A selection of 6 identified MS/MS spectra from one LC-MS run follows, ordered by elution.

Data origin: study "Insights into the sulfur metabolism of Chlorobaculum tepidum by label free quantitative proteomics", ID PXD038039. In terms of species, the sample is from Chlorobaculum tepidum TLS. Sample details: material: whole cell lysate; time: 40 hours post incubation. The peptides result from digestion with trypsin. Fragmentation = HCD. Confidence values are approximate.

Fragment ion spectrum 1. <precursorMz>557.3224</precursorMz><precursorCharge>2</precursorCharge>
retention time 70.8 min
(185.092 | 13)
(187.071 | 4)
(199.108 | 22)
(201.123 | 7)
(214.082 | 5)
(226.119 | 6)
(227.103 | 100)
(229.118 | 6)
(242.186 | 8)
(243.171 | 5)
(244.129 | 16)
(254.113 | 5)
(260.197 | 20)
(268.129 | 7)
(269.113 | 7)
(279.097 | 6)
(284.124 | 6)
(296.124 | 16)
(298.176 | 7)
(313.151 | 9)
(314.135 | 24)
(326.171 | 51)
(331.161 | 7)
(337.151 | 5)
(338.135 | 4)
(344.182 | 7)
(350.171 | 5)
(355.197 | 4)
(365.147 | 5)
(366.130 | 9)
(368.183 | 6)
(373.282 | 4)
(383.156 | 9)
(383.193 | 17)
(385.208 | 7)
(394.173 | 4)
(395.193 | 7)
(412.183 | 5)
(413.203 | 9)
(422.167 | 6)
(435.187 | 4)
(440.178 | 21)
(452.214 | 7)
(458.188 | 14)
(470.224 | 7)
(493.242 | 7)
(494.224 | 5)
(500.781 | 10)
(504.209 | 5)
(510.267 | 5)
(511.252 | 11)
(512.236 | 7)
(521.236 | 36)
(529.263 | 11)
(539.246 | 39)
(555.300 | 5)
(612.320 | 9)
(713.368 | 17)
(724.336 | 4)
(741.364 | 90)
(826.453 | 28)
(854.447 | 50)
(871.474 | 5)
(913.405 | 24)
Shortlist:
1. RQAQAGELKL 0.90
Bond coverage: 4 of 9
From protein: OmpA family protein (CT1353, Q8KCR0)
Order not shown by the fragments: R1-A5, K9-L10
Fragment assignments:
(185.092 | 13) n/a
(187.071 | 4) n/a
(199.108 | 22) n/a
(201.123 | 7) n/a
(214.082 | 5) n/a
(226.119 | 6) n/a
(227.103 | 100) n/a
(229.118 | 6) n/a
(242.186 | 8) y2-H2O
(243.171 | 5) y2-NH3
(244.129 | 16) n/a
(254.113 | 5) n/a
(260.197 | 20) y2
(268.129 | 7) n/a
(269.113 | 7) n/a
(279.097 | 6) n/a
(284.124 | 6) n/a
(296.124 | 16) n/a
(298.176 | 7) n/a
(313.151 | 9) n/a
(314.135 | 24) n/a
(326.171 | 51) n/a
(331.161 | 7) n/a
(337.151 | 5) n/a
(338.135 | 4) n/a
(344.182 | 7) n/a
(350.171 | 5) n/a
(355.197 | 4) n/a
(365.147 | 5) n/a
(366.130 | 9) n/a
(368.183 | 6) n/a
(373.282 | 4) y3
(383.156 | 9) n/a
(383.193 | 17) n/a
(385.208 | 7) n/a
(394.173 | 4) n/a
(395.193 | 7) n/a
(412.183 | 5) n/a
(413.203 | 9) n/a
(422.167 | 6) n/a
(435.187 | 4) n/a
(440.178 | 21) n/a
(452.214 | 7) n/a
(458.188 | 14) n/a
(470.224 | 7) n/a
(493.242 | 7) n/a
(494.224 | 5) n/a
(500.781 | 10) n/a
(504.209 | 5) n/a
(510.267 | 5) n/a
(511.252 | 11) n/a
(512.236 | 7) n/a
(521.236 | 36) n/a
(529.263 | 11) n/a
(539.246 | 39) n/a
(555.300 | 5) b5
(612.320 | 9) b6
(713.368 | 17) a7
(724.336 | 4) b7-NH3
(741.364 | 90) b7
(826.453 | 28) a8
(854.447 | 50) b8
(871.474 | 5) n/a
(913.405 | 24) n/a

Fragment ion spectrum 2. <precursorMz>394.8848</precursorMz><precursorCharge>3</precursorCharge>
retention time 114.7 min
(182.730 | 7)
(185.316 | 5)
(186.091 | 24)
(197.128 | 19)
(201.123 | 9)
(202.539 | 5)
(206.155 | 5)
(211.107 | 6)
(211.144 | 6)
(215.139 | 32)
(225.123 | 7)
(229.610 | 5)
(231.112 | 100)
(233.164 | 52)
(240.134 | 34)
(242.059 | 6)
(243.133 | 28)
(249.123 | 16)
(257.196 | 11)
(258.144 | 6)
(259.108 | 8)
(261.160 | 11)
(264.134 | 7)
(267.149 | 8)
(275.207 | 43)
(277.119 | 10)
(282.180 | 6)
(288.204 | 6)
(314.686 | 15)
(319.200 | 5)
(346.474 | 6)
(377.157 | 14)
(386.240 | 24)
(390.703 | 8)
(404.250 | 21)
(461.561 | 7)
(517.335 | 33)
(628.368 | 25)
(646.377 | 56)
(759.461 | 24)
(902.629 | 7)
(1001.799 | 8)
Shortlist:
1. EFFLEIEKK 0.99
Bond coverage: 6 of 8
From protein: Methionine--tRNA ligase (metG, P59077)
Order not shown by the fragments: E1-F2
Fragment assignments:
(182.730 | 7) n/a
(185.316 | 5) n/a
(186.091 | 24) n/a
(197.128 | 19) n/a
(201.123 | 9) n/a
(202.539 | 5) n/a
(206.155 | 5) n/a
(211.107 | 6) n/a
(211.144 | 6) n/a
(215.139 | 32) n/a
(225.123 | 7) n/a
(229.610 | 5) n/a
(231.112 | 100) n/a
(233.164 | 52) n/a
(240.134 | 34) n/a
(242.059 | 6) n/a
(243.133 | 28) n/a
(249.123 | 16) a2
(257.196 | 11) y2-H2O
(258.144 | 6) n/a
(259.108 | 8) b2-H2O
(261.160 | 11) n/a
(264.134 | 7) n/a
(267.149 | 8) n/a
(275.207 | 43) y2
(277.119 | 10) b2
(282.180 | 6) n/a
(288.204 | 6) n/a
(314.686 | 15) y5-H2O^2
(319.200 | 5) n/a
(346.474 | 6) n/a
(377.157 | 14) n/a
(386.240 | 24) y3-H2O
(390.703 | 8) n/a
(404.250 | 21) y3
(461.561 | 7) n/a
(517.335 | 33) y4
(628.368 | 25) y5-H2O
(646.377 | 56) y5
(759.461 | 24) y6
(902.629 | 7) n/a
(1001.799 | 8) n/a

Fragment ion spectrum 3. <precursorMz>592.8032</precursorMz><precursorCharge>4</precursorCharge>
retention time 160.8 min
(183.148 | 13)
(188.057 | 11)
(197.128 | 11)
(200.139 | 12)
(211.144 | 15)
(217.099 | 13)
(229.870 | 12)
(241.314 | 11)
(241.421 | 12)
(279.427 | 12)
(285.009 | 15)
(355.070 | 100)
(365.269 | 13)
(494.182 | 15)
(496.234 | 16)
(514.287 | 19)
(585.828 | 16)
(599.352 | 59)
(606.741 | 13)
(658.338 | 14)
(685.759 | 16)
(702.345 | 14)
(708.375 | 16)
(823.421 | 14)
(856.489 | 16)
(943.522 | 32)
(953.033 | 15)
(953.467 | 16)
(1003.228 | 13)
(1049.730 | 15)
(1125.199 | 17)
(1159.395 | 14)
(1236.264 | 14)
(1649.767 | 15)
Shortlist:
1. TAWHLVNMMNNLSEKPLVDR 0.90
Bond coverage: 6 of 19
From protein: Molybdenum transport protein ModE (modE, Q8KC82)
Order not shown by the fragments: T1-H4, L5-M8, M9-N10, N11-L12, E14-K15, P16-R20
Fragment assignments:
(183.148 | 13) n/a
(188.057 | 11) n/a
(197.128 | 11) n/a
(200.139 | 12) n/a
(211.144 | 15) n/a
(217.099 | 13) n/a
(229.870 | 12) n/a
(241.314 | 11) n/a
(241.421 | 12) n/a
(279.427 | 12) n/a
(285.009 | 15) n/a
(355.070 | 100) n/a
(365.269 | 13) n/a
(494.182 | 15) n/a
(496.234 | 16) b4
(514.287 | 19) n/a
(585.828 | 16) y10^2
(599.352 | 59) y5
(606.741 | 13) n/a
(658.338 | 14) n/a
(685.759 | 16) n/a
(702.345 | 14) n/a
(708.375 | 16) n/a
(823.421 | 14) n/a
(856.489 | 16) y7
(943.522 | 32) y8
(953.033 | 15) n/a
(953.467 | 16) b8
(1003.228 | 13) n/a
(1049.730 | 15) n/a
(1125.199 | 17) n/a
(1159.395 | 14) n/a
(1236.264 | 14) n/a
(1649.767 | 15) n/a

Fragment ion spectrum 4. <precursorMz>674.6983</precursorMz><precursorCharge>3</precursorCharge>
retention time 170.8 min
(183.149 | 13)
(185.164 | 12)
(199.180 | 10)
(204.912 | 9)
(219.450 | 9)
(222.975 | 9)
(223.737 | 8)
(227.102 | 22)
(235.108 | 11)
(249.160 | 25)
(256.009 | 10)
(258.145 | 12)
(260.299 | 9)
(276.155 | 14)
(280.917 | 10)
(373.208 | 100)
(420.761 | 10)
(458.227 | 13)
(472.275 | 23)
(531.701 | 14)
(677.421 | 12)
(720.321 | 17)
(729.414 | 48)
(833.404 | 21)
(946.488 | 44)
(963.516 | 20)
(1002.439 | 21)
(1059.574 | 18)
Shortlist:
1. YLEQADLILYAGSLVPEK 0.90
Bond coverage: 8 of 17
From protein: Precorrin-4 C11-methyltransferase/cobalamin biosynthesis protein (cbiGF, Q8KFE2)
Order not shown by the fragments: Y1-D6, Y10-A11, G12-L14, E17-K18
Fragment assignments:
(183.149 | 13) n/a
(185.164 | 12) n/a
(199.180 | 10) n/a
(204.912 | 9) n/a
(219.450 | 9) n/a
(222.975 | 9) n/a
(223.737 | 8) n/a
(227.102 | 22) int(PE)
(235.108 | 11) int(YA)
(249.160 | 25) a2
(256.009 | 10) n/a
(258.145 | 12) y2-H2O
(260.299 | 9) n/a
(276.155 | 14) y2
(280.917 | 10) n/a
(373.208 | 100) y3
(420.761 | 10) n/a
(458.227 | 13) n/a
(472.275 | 23) y4
(531.701 | 14) n/a
(677.421 | 12) n/a
(720.321 | 17) b6
(729.414 | 48) y7
(833.404 | 21) b7
(946.488 | 44) b8
(963.516 | 20) y9
(1002.439 | 21) n/a
(1059.574 | 18) b9

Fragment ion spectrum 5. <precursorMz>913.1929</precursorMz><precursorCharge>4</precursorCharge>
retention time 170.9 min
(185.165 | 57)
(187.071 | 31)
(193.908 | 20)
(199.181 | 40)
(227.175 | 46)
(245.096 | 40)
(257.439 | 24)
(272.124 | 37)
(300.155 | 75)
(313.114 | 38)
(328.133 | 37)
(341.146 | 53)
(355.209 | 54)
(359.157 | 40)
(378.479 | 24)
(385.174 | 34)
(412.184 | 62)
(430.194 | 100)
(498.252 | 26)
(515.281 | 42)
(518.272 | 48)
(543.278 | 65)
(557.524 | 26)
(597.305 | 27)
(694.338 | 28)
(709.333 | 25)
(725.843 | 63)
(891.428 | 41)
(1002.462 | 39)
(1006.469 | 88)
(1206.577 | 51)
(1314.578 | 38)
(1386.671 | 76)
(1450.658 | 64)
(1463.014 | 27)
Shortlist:
1. SGVDAILVGDSASNVFAGHSTTLPM[+15.9949]TVDEMIYHAK 0.90
Bond coverage: 8 of 34
From protein: 3-methyl-2-oxobutanoate hydroxymethyltransferase (panB, Q8KCS2)
Order not shown by the fragments: S1-D4, L7-L23, P24-M25, T26-V27, D28-I31, H33-K35
Fragment assignments:
(185.165 | 57) n/a
(187.071 | 31) int(DA)
(193.908 | 20) n/a
(199.181 | 40) int(IL-CO)
(227.175 | 46) int(IL)
(245.096 | 40) int(PM[+15.9949])
(257.439 | 24) n/a
(272.124 | 37) int(GVD)
(300.155 | 75) int(DAI)
(313.114 | 38) n/a
(328.133 | 37) n/a
(341.146 | 53) b4-H2O
(355.209 | 54) y3
(359.157 | 40) b4
(378.479 | 24) n/a
(385.174 | 34) n/a
(412.184 | 62) b5-H2O
(430.194 | 100) b5
(498.252 | 26) n/a
(515.281 | 42) a6
(518.272 | 48) y4
(543.278 | 65) b6
(557.524 | 26) n/a
(597.305 | 27) n/a
(694.338 | 28) n/a
(709.333 | 25) n/a
(725.843 | 63) y12^2
(891.428 | 41) n/a
(1002.462 | 39) n/a
(1006.469 | 88) y8
(1206.577 | 51) y10
(1314.578 | 38) n/a
(1386.671 | 76) y12-CH4SO
(1450.658 | 64) y12
(1463.014 | 27) n/a

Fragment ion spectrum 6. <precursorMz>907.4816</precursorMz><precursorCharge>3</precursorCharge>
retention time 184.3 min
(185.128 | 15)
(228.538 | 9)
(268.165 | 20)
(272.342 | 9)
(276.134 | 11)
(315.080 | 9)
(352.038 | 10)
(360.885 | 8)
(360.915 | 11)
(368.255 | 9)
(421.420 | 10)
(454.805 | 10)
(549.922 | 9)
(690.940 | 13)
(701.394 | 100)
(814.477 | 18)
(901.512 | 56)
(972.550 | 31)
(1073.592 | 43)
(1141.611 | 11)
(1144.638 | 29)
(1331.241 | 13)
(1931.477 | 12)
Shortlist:
1. AINSYATEGWVVVSVATASIPSLTGAR 0.90
Bond coverage: 7 of 26
From protein: DUF4177 domain-containing protein (CT0485, Q8KF47)
Order not shown by the fragments: A1-I2, N3-V15, P21-R27
Fragment assignments:
(185.128 | 15) b2
(228.538 | 9) n/a
(268.165 | 20) n/a
(272.342 | 9) n/a
(276.134 | 11) n/a
(315.080 | 9) n/a
(352.038 | 10) n/a
(360.885 | 8) n/a
(360.915 | 11) n/a
(368.255 | 9) n/a
(421.420 | 10) n/a
(454.805 | 10) n/a
(549.922 | 9) n/a
(690.940 | 13) n/a
(701.394 | 100) y7
(814.477 | 18) y8
(901.512 | 56) y9
(972.550 | 31) y10
(1073.592 | 43) y11
(1141.611 | 11) n/a
(1144.638 | 29) y12
(1331.241 | 13) n/a
(1931.477 | 12) n/a